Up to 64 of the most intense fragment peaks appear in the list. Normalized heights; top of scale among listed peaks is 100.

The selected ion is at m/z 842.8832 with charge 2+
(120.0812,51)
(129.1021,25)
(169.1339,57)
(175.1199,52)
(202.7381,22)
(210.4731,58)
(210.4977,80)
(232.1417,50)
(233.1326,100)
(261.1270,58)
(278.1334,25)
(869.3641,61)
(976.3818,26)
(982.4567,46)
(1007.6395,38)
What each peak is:
* 175.12 = y1 +R
* 232.14 = y2 +G
* 869.36 = y8
* 982.46 = y9 +L
* 261.13 = b2 +M[Oxidation]L
* 233.13 = a2
Ranking: {"M[Oxidation]LGADAQLGYQSSDGR": "90%"}
Theoretical neutral mass: 1683.7522 Da
Share of listed intensity explained: 49%
Backbone bonds with an ion: 5 of 15
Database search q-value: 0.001
Source protein: Uncharacterized protein (H16_B0106, Q0K512)
Protein positions: 87-102
Species: Cupriavidus necator
Order taken from the database: M1-L2, G3-Q7, G9-D14

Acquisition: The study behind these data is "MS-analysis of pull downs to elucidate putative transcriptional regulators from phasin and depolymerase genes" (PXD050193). The sample was prepared from Cupriavidus necator H16. Sample conditions: strain: Re2058/pCB113 (derived from H16); material: promoter pull-down eluate from crude protein extract; medium: mineral salts medium with canola oil and urea; treatment: promoter DNA pull-down. Proteolysis was carried out with trypsin. These spectra were measured on Q Exactive HF. Fragment m/z values are singly charged equivalents where a charge could be assigned, and as recorded otherwise.